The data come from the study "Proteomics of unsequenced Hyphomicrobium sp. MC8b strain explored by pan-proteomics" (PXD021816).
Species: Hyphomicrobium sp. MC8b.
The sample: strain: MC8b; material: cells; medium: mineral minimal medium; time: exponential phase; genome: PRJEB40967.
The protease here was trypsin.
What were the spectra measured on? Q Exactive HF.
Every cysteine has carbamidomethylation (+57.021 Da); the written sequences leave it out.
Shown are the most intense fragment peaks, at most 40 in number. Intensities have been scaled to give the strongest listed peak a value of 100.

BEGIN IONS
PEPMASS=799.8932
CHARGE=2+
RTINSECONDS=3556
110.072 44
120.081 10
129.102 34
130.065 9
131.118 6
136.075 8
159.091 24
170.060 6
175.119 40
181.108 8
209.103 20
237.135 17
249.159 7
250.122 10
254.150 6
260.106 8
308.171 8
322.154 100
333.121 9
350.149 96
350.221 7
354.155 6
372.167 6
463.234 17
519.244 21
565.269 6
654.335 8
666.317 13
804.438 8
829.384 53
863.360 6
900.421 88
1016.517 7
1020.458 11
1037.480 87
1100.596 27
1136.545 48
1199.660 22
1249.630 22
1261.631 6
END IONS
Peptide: WYIVHAYTNFER (99%)
Modified residues: none
Elemental formula: C77H103N19O19
Error: +2.6 ppm
Observed mass: 1597.772 Da
Residues whose order the peaks leave open: W1-Y2, N9-E11
Peak assignments:
* 175.119 = y1
* 565.269 = y4
* 666.317 = y5
* 829.384 = y6
* 900.421 = y7
* 1037.480 = y8
* 519.244 = y8^2
* 1136.545 = y9
* 1249.630 = y10
* 350.149 = b2
* 463.234 = b3
* 1020.458 = y8-NH3
* 322.154 = a2
* 181.108 = HA-CO internal
* 209.103 = HA internal
* 237.135 = VH internal
* 308.171 = VHA internal
* 350.221 = IVH internal
* 372.167 = HAY internal
* 110.072 = immonium H
* 120.081 = immonium F
* 136.075 = immonium Y
* 159.091 = immonium W